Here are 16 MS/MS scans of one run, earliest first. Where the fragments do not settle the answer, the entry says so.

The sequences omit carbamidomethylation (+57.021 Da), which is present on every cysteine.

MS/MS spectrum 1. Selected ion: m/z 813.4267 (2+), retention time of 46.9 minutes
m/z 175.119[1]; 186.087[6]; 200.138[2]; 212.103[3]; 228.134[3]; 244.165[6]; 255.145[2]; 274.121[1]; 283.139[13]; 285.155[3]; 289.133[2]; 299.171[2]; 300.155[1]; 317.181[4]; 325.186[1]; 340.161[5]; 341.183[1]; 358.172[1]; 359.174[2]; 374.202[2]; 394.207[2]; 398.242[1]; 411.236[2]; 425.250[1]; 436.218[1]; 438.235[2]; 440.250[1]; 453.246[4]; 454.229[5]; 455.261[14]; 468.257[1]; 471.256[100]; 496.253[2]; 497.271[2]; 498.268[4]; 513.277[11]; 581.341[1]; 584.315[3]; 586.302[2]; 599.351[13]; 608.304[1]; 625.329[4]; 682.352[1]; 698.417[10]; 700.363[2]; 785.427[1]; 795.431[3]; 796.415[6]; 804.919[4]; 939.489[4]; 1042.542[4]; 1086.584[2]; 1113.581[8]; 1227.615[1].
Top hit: RLQDAPPPPNPGGGPR (0.90)
Bonds covered: 3 of 15; Source protein: DNA polymerase III subunit gamma/tau (dnaX, Q5LML3); Taxon: Ruegeria pomeroyi
Fragment matches: y1 = 175.12; y2-NH3 = 255.15; b4-NH3 = 496.25; b4 = 513.28; b5 = 584.32; precursor-NH3 2+ = 804.92; y11 = 1042.54; y12 = 1113.58

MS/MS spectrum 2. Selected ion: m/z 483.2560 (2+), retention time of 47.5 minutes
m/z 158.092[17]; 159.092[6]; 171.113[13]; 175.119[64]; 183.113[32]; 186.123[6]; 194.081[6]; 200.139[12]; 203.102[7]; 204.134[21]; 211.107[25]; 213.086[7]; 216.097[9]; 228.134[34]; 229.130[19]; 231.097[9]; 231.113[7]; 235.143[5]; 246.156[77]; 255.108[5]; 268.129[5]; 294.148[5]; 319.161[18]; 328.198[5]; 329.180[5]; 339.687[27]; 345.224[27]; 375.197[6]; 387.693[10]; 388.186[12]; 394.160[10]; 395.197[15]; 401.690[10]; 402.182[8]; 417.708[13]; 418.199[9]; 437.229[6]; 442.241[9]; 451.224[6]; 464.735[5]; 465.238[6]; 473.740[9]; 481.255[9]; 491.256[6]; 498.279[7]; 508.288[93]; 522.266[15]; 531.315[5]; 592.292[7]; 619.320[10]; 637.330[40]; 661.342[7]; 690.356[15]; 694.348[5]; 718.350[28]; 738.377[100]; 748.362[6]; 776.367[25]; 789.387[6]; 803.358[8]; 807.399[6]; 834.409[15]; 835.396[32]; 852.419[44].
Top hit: LNTEYVAR (0.99)
Bonds covered: 7 of 7; Source protein: Chitooligosaccharide deacetylase (SPO0872, Q5LV30); Taxon: Ruegeria pomeroyi
Fragment matches: y1-NH3 = 158.09; internal-VA = 171.11; y1 = 175.12; a2 = 200.14; internal-TE-CO = 203.10; b2-NH3 = 211.11; internal-TE-H2O = 213.09; internal-NT = 216.10; b2 = 228.13; y2-NH3 = 229.13; internal-TE = 231.10; y2 = 246.16; y3-NH3 = 328.20; b3 = 329.18; y3 = 345.22; internal-TEY = 394.16; y7-H2O 2+ = 417.71; y7-NH3 2+ = 418.20; y4-NH3 = 491.26; y4 = 508.29; y5-H2O = 619.32; y5 = 637.33; y6 = 738.38; y7-H2O = 834.41; y7-NH3 = 835.40; y7 = 852.42

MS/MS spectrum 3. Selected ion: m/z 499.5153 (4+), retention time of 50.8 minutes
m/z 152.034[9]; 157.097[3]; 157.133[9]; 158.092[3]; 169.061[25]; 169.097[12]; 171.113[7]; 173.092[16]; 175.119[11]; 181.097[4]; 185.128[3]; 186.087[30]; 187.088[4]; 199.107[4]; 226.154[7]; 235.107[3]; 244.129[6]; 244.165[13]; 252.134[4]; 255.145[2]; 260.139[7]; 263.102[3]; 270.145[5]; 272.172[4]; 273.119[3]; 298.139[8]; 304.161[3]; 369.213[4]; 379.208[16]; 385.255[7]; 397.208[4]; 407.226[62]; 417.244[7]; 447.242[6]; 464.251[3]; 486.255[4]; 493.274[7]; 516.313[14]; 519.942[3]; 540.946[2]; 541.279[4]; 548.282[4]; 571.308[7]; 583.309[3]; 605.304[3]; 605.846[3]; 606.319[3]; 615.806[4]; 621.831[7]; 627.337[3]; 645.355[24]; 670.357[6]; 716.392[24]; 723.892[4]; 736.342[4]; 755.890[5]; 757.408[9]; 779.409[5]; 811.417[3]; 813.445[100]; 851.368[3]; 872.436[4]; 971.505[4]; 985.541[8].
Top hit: TAALQSGQVHM[Oxidation]INRVEPK (0.60) or anything else (0.40)
Fragment matches: b2 = 173.09; y2-H2O = 226.15; b3 = 244.13; y2 = 244.17; y13-CH4SO 2+ = 723.89; y13 2+ = 755.89; y14-NH3 2+ = 811.42

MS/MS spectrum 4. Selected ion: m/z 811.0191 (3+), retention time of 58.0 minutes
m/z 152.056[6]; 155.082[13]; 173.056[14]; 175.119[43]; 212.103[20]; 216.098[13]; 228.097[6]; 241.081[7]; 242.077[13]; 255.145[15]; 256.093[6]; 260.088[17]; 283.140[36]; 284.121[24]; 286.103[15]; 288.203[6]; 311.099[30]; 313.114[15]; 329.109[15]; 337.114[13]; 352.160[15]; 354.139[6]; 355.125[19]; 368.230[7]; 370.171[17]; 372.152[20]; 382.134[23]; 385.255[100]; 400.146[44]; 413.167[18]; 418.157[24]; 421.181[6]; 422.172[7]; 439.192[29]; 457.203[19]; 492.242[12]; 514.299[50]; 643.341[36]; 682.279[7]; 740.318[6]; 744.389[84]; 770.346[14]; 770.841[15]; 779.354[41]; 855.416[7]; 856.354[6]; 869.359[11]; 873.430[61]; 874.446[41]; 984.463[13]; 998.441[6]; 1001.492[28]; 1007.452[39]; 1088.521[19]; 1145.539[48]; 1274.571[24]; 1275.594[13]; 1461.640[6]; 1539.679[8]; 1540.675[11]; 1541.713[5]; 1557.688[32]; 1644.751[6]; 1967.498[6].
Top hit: DGSSAPGGASSPGEEGSQETEEPLR (0.99)
Bonds covered: 14 of 24; Source protein: UvrABC system protein A (uvrA, Q5LRB1); Taxon: Ruegeria pomeroyi
Fragment matches: internal-PG = 155.08; b2 = 173.06; y1 = 175.12; internal-PGG = 212.10; internal-SQ = 216.10; b3-H2O = 242.08; b3 = 260.09; internal-APGG = 283.14; internal-PGE = 284.12; y2 = 288.20; b4-H2O = 329.11; y3-NH3 = 368.23; internal-PGGAS = 370.17; y3 = 385.26; b5-H2O = 400.15; internal-PGEE = 413.17; b5 = 418.16; internal-PGGASS = 457.20; y8-H2O 2+ = 492.24; y4 = 514.30; y5 = 643.34; b9-H2O = 682.28; y6 = 744.39; y14-H2O 2+ = 770.35; y14-NH3 2+ = 770.84; y14 2+ = 779.35; y7-H2O = 855.42; y7 = 873.43; y8-NH3 = 984.46; y20-H2O 2+ = 998.44; y8 = 1001.49; y20 2+ = 1007.45; y9 = 1088.52; y10 = 1145.54; y14-H2O = 1539.68; y14-NH3 = 1540.68; y14 = 1557.69

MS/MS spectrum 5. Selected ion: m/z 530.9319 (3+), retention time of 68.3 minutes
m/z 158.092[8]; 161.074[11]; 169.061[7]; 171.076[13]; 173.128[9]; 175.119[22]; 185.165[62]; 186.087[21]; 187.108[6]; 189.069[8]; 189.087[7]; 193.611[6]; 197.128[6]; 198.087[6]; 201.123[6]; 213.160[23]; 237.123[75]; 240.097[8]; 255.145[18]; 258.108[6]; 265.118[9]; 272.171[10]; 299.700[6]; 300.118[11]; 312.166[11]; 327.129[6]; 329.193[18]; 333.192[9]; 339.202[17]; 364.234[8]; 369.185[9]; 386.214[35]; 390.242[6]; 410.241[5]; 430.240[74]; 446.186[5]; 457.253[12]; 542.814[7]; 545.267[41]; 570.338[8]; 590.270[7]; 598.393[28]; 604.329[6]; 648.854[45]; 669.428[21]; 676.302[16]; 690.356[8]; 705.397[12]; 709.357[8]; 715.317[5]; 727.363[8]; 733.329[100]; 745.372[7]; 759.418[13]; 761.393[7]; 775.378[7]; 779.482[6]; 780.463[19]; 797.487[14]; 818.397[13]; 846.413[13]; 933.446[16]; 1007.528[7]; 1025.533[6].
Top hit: LVSTEQSLGMDTGPR (0.99)
Bonds covered: 10 of 14; Source protein: Cytoplasmic protein (SPO3566, Q5LMJ7); Taxon: Ruegeria pomeroyi
Fragment matches: y1-NH3 = 158.09; internal-GM-CO = 161.07; internal-ST-H2O = 171.08; internal-SL-CO = 173.13; y1 = 175.12; a2 = 185.17; internal-VS = 187.11; internal-GM = 189.07; internal-ST = 189.09; internal-SL = 201.12; b2 = 213.16; internal-EQ-H2O = 240.10; y2-NH3 = 255.15; internal-EQ = 258.11; y2 = 272.17; y3-NH3 = 312.17; y3 = 329.19; y4 = 430.24; internal-STEQ = 446.19; y5 = 545.27; y6 = 676.30; y7-H2O = 715.32; b7-H2O = 727.36; y7 = 733.33; b7 = 745.37; y8 = 846.41; y9 = 933.45

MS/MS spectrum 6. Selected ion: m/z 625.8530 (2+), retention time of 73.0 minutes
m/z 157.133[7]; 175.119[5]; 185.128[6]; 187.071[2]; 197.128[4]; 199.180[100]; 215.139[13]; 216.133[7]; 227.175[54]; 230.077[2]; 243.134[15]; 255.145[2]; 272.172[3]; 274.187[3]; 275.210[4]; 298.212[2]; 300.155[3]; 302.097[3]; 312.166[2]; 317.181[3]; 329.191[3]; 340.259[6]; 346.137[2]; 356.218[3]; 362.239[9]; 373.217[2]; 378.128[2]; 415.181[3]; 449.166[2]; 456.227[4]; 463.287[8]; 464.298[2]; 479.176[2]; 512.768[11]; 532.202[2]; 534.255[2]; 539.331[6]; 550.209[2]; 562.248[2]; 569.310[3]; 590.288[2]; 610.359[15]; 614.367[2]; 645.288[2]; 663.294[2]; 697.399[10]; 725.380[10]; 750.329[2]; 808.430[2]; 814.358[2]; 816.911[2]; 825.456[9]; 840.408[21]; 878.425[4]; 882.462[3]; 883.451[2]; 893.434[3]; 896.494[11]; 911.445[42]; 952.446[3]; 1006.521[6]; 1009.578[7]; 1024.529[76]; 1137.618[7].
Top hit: IILADDFTSKK (0.99)
Bonds covered: 9 of 10; Source protein: fructose-bisphosphate aldolase (fda, Q5LS70); Taxon: Ruegeria pomeroyi
Fragment matches: internal-LA-CO = 157.13; internal-LA = 185.13; internal-AD = 187.07; a2 = 199.18; internal-SK = 216.13; b2 = 227.18; y2 = 275.21; internal-ILA = 298.21; internal-LAD = 300.16; internal-ADD = 302.10; internal-TSK = 317.18; b3 = 340.26; y3 = 362.24; internal-DDF = 378.13; internal-LADD = 415.18; internal-ADDF = 449.17; y8 2+ = 456.23; y4 = 463.29; internal-DDFT = 479.18; y9 2+ = 512.77; y10 2+ = 569.31; y5 = 610.36; y6 = 725.38; y7 = 840.41; y8-H2O = 893.43; y8 = 911.45; y9-H2O = 1006.52; y9 = 1024.53; y10 = 1137.62

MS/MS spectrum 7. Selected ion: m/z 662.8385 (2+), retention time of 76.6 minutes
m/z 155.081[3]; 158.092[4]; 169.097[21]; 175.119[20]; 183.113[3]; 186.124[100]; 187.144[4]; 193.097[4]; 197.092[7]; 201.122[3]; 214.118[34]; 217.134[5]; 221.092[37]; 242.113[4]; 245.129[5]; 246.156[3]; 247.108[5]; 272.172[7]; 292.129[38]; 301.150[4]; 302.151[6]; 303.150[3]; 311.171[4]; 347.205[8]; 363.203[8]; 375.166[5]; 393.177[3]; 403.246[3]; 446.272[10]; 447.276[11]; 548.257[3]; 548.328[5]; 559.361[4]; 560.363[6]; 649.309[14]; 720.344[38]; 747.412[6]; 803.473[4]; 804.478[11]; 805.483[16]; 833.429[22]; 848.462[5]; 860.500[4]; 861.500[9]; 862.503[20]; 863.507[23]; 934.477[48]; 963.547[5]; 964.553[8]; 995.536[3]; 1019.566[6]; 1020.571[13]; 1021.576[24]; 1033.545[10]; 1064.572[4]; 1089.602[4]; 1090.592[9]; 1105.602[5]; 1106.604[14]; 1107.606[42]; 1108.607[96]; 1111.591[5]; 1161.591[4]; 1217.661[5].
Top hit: YGAVTIATNMAGR (0.98)
Bonds covered: 8 of 12; Source protein: Protein translocase subunit SecA 1 (secA1, Q5LWK0); Taxon: Ruegeria pomeroyi
Fragment matches: y1-NH3 = 158.09; y1 = 175.12; a2 = 193.10; b2 = 221.09; b3 = 292.13; y5 = 548.26; y6 = 649.31; y7 = 720.34; y8 = 833.43; y9 = 934.48; y10 = 1033.55

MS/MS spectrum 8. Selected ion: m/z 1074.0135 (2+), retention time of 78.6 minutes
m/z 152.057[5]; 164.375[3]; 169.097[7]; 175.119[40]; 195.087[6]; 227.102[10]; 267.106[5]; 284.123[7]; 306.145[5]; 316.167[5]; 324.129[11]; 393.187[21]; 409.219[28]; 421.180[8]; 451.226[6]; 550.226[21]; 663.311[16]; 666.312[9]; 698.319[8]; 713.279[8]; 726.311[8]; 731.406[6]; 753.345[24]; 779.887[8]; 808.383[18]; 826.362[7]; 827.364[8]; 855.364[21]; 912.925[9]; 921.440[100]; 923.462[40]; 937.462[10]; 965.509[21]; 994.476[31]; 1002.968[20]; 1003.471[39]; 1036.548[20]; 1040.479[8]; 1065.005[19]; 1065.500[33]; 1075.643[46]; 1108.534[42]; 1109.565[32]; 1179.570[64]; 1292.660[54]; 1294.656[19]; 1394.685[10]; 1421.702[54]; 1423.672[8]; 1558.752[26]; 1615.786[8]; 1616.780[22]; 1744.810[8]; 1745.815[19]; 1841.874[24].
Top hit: AAYPEGHELANAGLSGAEAYR (0.99)
Bonds covered: 15 of 20; Source protein: DUF1330 domain-containing protein (SPO2906, Q5LPE2); Taxon: Ruegeria pomeroyi
Fragment matches: y1 = 175.12; internal-GH = 195.09; internal-PE = 227.10; internal-HE = 267.11; internal-PEG = 284.12; b3 = 306.15; internal-EGH = 324.13; y3 = 409.22; internal-PEGH = 421.18; internal-HELA = 451.23; internal-PEGHE = 550.23; internal-PEGHEL = 663.31; y6 = 666.31; b7 = 726.31; y7 = 753.35; y15 2+ = 779.89; y16 2+ = 808.38; a8 = 827.36; b8 = 855.36; y18-NH3 2+ = 912.93; y18 2+ = 921.44; y9 = 923.46; y10 = 994.48; y19 2+ = 1002.97; y19 2+ M+1 = 1003.47; precursor-H2O 2+ = 1065.01; precursor-NH3 2+ = 1065.50; y11 = 1108.53; y12 = 1179.57; y13 = 1292.66; b14 = 1394.69; y14 = 1421.70; y15 = 1558.75; y16 = 1615.79; y17 = 1744.81; y18 = 1841.87

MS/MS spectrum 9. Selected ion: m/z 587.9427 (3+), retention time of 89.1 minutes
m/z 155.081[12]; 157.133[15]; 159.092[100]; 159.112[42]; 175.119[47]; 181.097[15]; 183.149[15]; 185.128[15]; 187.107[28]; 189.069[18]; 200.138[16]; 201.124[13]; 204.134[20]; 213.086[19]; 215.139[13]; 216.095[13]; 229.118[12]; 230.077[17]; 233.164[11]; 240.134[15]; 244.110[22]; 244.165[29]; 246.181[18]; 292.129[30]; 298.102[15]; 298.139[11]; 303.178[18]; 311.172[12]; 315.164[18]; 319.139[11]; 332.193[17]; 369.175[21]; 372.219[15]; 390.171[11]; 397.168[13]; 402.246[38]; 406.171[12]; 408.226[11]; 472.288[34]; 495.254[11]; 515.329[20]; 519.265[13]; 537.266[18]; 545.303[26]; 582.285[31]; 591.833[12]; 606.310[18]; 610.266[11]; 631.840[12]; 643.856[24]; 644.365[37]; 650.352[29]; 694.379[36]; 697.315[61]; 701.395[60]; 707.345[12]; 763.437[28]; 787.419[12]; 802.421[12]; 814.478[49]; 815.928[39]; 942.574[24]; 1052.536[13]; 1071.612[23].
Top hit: YQNFGIDNIDSYQGK (0.99)
Bonds covered: 8 of 14; Source protein: ATPase AAA-type core domain-containing protein (SPO3323, Q5LN89); Taxon: Ruegeria pomeroyi
Fragment matches: y2-NH3 = 187.11; y2 = 204.13; b2 = 292.13; y3-NH3 = 315.16; y3 = 332.19; b3 = 406.17; y4 = 495.25; y5 = 582.29; b5 = 610.27; y6 = 697.32
Probable second peptide in the scan: MGWTSQEKLDAIVQR, 3+, precursor 587.97. Ions: y1 = 175.12; b2 = 189.07; y2 = 303.18; y3 = 402.25; y4 = 515.33; y6 = 701.40; y7 = 814.48; y8 = 942.57; y9 = 1071.61

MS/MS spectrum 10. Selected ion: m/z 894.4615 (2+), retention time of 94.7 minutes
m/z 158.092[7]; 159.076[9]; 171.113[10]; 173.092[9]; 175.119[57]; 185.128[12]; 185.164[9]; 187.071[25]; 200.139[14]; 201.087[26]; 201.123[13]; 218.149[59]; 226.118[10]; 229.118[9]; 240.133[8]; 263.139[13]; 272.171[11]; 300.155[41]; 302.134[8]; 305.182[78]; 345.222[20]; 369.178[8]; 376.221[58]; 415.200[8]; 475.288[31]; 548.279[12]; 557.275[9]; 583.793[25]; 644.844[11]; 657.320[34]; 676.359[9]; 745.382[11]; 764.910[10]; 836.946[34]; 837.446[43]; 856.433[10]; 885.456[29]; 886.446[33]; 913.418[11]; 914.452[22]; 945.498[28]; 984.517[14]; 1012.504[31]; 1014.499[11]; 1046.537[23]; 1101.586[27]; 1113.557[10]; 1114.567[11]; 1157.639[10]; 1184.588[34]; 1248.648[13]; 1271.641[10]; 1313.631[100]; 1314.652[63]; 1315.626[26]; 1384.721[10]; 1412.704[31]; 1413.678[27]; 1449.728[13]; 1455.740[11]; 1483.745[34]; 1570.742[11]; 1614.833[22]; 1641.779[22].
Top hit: DALAEARGEVTAEVASAK (0.99)
Bonds covered: 11 of 17; Source protein: ATP synthase subunit delta (atpH, Q5LNN8); Taxon: Ruegeria pomeroyi
Fragment matches: a2 = 159.08; internal-VA = 171.11; internal-TA = 173.09; internal-AL = 185.13; b2 = 187.07; y2-H2O = 200.14; internal-AE = 201.09; y2-NH3 = 201.12; y2 = 218.15; internal-EV = 229.12; b3 = 300.16; internal-TAE = 302.13; y3 = 305.18; y4 = 376.22; y5 = 475.29; b11-H2O 2+ = 548.28; b11 2+ = 557.28; b12-H2O 2+ = 583.79; y13 2+ = 644.84; b13 2+ = 657.32; y17 2+ = 836.95; y17 2+ M+1 = 837.45; precursor-H2O 2+ = 885.46; b10 = 1012.50; b11 = 1113.56; b11 M+1 = 1114.57; b12 = 1184.59; b13 = 1313.63; b14 = 1412.70; a15 = 1455.74; b15 = 1483.75

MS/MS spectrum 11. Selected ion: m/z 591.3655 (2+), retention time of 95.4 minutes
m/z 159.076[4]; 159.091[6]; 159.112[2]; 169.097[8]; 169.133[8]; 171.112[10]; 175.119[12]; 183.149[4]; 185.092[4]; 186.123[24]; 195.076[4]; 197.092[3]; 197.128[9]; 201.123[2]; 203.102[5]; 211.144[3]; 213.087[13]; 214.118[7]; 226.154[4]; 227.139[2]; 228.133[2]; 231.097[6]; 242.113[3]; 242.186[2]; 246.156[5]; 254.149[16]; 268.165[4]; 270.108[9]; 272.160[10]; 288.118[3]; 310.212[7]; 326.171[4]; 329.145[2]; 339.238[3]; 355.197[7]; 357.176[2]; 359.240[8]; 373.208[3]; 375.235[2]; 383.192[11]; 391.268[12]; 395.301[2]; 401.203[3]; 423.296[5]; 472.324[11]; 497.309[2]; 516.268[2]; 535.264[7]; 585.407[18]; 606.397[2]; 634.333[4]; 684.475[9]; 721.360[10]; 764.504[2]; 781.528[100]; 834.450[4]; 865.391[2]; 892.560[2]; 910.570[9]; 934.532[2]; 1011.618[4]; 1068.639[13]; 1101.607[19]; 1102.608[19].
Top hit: LGTEPVLLIAR (0.99)
Bonds covered: 10 of 10; Source protein: SURF1-like protein (SPO3072, Q5LNY1); Taxon: Ruegeria pomeroyi
Fragment matches: internal-GT = 159.08; internal-PV-CO = 169.13; b2 = 171.11; y1 = 175.12; internal-PV = 197.13; internal-TE-CO = 203.10; internal-TE-H2O = 213.09; internal-TE = 231.10; y2 = 246.16; b3-H2O = 254.15; internal-GTE-H2O = 270.11; b3 = 272.16; internal-GTE = 288.12; internal-PVL = 310.21; internal-EPV = 326.17; y3 = 359.24; a4 = 373.21; b4-H2O = 383.19; y7 2+ = 391.27; b4 = 401.20; internal-PVLL = 423.30; y4 = 472.32; y9-H2O 2+ = 497.31; y5 = 585.41; y6 = 684.48; y7-NH3 = 764.50; y7 = 781.53; y8-H2O = 892.56; y8 = 910.57; y9 = 1011.62; y10 = 1068.64
Probable second peptide in the scan: NVDPLKPAVLSVCSLR, 3+, precursor 590.00. Ions: b2 = 214.12; b3 = 329.15; y3 = 375.24; y4 = 535.26; y5 = 634.33; y6 = 721.36; y7 = 834.45; b9 = 934.53; y10 = 1101.61

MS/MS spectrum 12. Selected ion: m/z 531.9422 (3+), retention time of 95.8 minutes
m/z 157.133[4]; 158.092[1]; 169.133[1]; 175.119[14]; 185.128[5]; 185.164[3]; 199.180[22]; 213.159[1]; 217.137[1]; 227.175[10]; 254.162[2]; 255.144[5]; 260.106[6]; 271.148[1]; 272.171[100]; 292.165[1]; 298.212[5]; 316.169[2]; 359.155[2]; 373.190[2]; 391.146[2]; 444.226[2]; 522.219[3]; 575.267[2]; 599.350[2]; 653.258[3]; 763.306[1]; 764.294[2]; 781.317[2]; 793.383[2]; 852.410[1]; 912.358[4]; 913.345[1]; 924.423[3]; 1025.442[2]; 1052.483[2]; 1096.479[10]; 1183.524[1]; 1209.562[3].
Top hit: ILALMQMYKDDPR (0.99)
Bonds covered: 8 of 12; Source protein: Aromatic amino acid aminotransferase (tyrB, Q5LM44); Taxon: Ruegeria pomeroyi
Fragment matches: internal-LA-CO = 157.13; y1-NH3 = 158.09; y1 = 175.12; internal-LA = 185.13; a2 = 199.18; b2 = 227.18; y2-H2O = 254.16; y2-NH3 = 255.14; internal-MQ = 260.11; y2 = 272.17; internal-YK = 292.17; b3 = 298.21; internal-ALM = 316.17; internal-KDD = 359.16; internal-LMQ = 373.19; internal-MQM = 391.15; internal-ALMQ = 444.23; internal-YKDD = 522.22; y6 = 793.38; y7 = 924.42; y8 = 1052.48; y9 = 1183.52

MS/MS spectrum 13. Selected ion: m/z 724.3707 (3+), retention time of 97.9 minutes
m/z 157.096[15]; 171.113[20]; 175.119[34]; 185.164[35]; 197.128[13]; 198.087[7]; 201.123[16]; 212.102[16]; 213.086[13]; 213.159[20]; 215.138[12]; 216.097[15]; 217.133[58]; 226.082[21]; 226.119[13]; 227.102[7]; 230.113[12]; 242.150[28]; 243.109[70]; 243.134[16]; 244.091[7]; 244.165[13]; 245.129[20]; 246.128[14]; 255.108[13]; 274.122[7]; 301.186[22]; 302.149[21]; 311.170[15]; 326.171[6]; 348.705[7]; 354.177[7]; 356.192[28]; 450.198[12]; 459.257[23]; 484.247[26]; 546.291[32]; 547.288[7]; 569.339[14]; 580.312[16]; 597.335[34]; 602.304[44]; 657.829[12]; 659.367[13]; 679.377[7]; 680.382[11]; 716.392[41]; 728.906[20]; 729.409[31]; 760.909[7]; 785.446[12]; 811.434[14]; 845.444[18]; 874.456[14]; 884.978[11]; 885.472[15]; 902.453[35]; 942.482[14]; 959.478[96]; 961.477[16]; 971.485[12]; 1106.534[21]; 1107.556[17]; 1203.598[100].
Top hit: NQIGAIVGSQPFGGEGLSGTGPK (0.99)
Bonds covered: 15 of 22; Source protein: Bifunctional protein PutA (putA, Q5LP42); Taxon: Ruegeria pomeroyi
Fragment matches: internal-VG = 157.10; internal-IG = 171.11; internal-IV-CO = 185.16; internal-SQ-H2O = 198.09; internal-LS = 201.12; internal-IV = 213.16; internal-SQ = 216.10; internal-PF-CO = 217.13; b2-NH3 = 226.08; internal-QP = 226.12; internal-QI = 242.15; b2 = 243.11; internal-GGE = 244.09; y2 = 244.17; internal-PF = 245.13; y3 = 301.19; internal-PFG = 302.15; b3 = 356.19; y5 = 459.26; b5 = 484.25; y6 = 546.29; a6 = 569.34; b6-NH3 = 580.31; b6 = 597.34; y13 2+ = 602.30; y14-NH3 2+ = 657.83; y7 = 659.37; b7-NH3 = 679.38; y8 = 716.39; y9 = 845.44; y10 = 902.45; y11 = 959.48; y12 = 1106.53; y13 = 1203.60

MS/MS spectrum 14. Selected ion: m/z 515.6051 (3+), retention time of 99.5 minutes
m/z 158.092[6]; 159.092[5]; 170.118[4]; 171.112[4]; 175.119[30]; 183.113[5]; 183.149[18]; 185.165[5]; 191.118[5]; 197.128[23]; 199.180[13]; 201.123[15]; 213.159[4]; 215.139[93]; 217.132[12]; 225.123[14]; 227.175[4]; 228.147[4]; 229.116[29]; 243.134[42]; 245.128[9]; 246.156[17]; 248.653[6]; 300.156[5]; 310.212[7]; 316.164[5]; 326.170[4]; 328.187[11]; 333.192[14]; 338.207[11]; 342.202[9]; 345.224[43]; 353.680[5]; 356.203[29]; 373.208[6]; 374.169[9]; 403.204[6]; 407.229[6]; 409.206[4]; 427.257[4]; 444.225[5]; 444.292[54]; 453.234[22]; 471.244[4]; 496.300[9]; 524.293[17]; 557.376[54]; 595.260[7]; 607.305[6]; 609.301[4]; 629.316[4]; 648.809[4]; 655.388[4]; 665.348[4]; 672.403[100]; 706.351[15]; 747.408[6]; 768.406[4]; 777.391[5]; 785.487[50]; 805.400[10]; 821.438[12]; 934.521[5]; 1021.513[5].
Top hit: ARQPAPFAPFEWK (0.90)
Bonds covered: 7 of 12; Source protein: Lipoprotein releasing system transmembrane protein LolE (lolE, Q5LUD1); Taxon: Ruegeria pomeroyi
Fragment matches: imm(W) = 159.09; b2 = 228.15; y2-NH3 = 316.16; y2 = 333.19; y5 2+ = 353.68; b3 = 356.20; y3-H2O = 444.23; a5 = 496.30; b5 = 524.29; y4 = 609.30; y5 = 706.35; b7 = 768.41; y6 = 777.39; b8-H2O = 821.44; y8 = 1021.51
Probable second peptide in the scan: ELIDLVVAR, 2+, precursor 514.31. Ions: y1 = 175.12; b2 = 243.13; y2 = 246.16; y3 = 345.22; y4 = 444.29; b4 = 471.24; y5 = 557.38; y6 = 672.40; y7 = 785.49

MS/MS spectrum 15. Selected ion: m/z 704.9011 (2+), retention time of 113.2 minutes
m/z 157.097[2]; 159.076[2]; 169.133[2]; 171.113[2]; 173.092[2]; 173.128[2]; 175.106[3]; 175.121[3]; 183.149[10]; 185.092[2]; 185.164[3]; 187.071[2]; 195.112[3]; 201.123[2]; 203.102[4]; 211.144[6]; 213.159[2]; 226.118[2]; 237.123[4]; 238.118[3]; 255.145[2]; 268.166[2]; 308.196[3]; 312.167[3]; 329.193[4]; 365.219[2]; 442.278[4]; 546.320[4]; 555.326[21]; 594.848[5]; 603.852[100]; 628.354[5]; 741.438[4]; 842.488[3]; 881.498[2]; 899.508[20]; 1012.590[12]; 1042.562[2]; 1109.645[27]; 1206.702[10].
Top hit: TTPPLGTLWLGPR (0.99)
Bonds covered: 10 of 12; Source protein: Uncharacterized protein (SPO2769, Q5LPT0); Taxon: Ruegeria pomeroyi
Fragment matches: internal-GT = 159.08; internal-LG = 171.11; a2 = 175.11; y1 = 175.12; internal-PL-CO = 183.15; b2-H2O = 185.09; internal-PP = 195.11; b2 = 203.10; internal-PL = 211.14; y2-NH3 = 255.15; internal-PLG = 268.17; internal-PPL = 308.20; y3-NH3 = 312.17; y3 = 329.19; internal-PPLG = 365.22; y4 = 442.28; y10-H2O 2+ = 546.32; y10 2+ = 555.33; y11-H2O 2+ = 594.85; y11 2+ = 603.85; y5 = 628.35; y6 = 741.44; y7 = 842.49; y8-H2O = 881.50; y8 = 899.51; y9 = 1012.59; y10 = 1109.65; y11 = 1206.70

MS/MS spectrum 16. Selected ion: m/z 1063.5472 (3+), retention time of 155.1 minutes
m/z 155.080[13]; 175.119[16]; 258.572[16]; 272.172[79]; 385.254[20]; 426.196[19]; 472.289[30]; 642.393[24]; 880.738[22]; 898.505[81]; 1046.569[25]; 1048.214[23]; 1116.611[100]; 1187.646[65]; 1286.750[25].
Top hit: ASIDGALAGAAVLDTSDSAAMLAAFGQAGISLPR (0.60) or anything else (0.40)
Fragment matches: y1 = 175.12; y2 = 272.17; y3 = 385.25; b5-H2O = 426.20; y4 = 472.29; y6 = 642.39; y9 = 898.51; y11 = 1116.61; y12 = 1187.65

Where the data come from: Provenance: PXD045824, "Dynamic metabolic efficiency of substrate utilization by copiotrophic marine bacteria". The study covers Alteromonas macleodii and Ruegeria pomeroyi DSS-3. Sample details: strain: DSS-3; material: cells; medium: acetate. Protease: trypsin. Spectrometer: Orbitrap Fusion.